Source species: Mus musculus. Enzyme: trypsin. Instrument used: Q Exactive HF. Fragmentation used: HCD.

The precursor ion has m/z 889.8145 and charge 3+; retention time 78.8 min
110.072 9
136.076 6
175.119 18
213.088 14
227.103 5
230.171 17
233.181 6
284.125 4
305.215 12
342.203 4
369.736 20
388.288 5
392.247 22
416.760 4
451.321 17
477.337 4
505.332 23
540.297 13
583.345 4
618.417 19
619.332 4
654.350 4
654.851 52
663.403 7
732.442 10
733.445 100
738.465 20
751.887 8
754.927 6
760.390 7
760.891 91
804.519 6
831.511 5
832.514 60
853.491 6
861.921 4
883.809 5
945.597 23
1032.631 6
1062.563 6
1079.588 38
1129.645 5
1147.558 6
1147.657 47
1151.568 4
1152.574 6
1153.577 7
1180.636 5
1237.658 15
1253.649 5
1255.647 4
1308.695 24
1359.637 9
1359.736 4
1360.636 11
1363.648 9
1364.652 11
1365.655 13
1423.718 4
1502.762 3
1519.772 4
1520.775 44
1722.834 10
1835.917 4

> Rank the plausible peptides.
(tmtpro)-SLLDVISDPDAGTPEDK(tmtpro)MR (0.99)

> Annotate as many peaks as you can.
175.119 [y1] | 738.465 [y3] | 369.736 [y3(2+)] | 853.491 [y4] | 1079.588 [y6] | 540.297 [y6(2+)] | 1180.636 [y7] | 1237.658 [y8] | 619.332 [y8(2+)] | 1308.695 [y9] | 654.851 [y9(2+)] | 1423.718 [y10] | 1520.775 [y11] | 760.891 [y11(2+)] | 1722.834 [y13] | 861.921 [y13(2+)] | 1835.917 [y14] | 392.247 [b1] | 505.332 [b2] | 618.417 [b3] | 733.445 [b4] | 832.514 [b5] | 945.597 [b6] | 1032.631 [b7] | 1147.657 [b8] | 1359.736 [b10] | 1062.563 [y6-NH3] | 1502.762 [y11-H2O] | 751.887 [y11-H2O(2+)] | 1129.645 [b8-H2O] | 477.337 [a2] | 804.519 [a5] | 883.809 [prec-H2O(3+)] | 213.088 [int(DP)] | 227.103 [int(PE)] | 284.125 [int(PDA)] | 342.203 [int(LLD)] | 305.215 [whole tag]